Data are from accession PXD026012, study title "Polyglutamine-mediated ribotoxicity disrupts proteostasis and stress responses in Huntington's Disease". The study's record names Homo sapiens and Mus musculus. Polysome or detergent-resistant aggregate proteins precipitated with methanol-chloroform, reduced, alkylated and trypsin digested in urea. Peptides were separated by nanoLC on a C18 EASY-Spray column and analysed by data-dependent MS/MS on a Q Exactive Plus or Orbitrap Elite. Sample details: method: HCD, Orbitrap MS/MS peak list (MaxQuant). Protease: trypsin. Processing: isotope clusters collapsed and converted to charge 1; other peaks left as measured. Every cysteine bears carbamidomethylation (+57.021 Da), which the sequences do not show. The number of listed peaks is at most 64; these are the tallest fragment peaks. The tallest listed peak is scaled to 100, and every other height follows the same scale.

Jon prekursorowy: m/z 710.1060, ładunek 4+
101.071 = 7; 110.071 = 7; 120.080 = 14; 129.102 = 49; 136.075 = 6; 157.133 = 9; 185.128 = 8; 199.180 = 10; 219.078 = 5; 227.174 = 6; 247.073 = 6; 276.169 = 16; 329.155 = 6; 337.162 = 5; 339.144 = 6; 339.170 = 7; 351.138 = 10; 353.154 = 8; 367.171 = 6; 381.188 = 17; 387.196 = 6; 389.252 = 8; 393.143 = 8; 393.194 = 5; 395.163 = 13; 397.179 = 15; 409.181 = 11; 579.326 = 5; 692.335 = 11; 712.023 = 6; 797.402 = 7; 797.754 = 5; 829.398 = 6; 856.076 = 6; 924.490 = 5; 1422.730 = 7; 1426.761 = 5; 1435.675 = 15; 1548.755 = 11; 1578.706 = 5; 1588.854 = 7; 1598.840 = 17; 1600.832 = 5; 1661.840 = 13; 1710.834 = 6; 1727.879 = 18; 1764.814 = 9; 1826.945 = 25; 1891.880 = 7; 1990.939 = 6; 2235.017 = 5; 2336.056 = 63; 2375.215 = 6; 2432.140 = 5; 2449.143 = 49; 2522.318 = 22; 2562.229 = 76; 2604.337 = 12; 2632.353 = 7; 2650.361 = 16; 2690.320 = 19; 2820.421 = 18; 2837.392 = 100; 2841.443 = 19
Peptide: FKLITEDVQGKNCLTNFHGMDLTR
Confidence in the match: secure
PTMs: only the fixed ones; Elemental formula: C123H197N35O38S2; Bonds covered: 12 of 23; Stretches of unproven order: E6-D7, Q9-K11, N12-F17, G19-D21, T23-R24
Fragment matches: Imm-Q 101.071; Imm-H 110.071; Imm-F 120.080; b2 276.169; b3 389.252; y6 692.335; y7 829.398; y13 1578.706; y16 1891.880; y17 1990.939; y19 2235.017; y20 2336.056; b21-NH3 2432.140; b21 2449.143; b22 2562.229; y23 2690.320; precursor 2837.392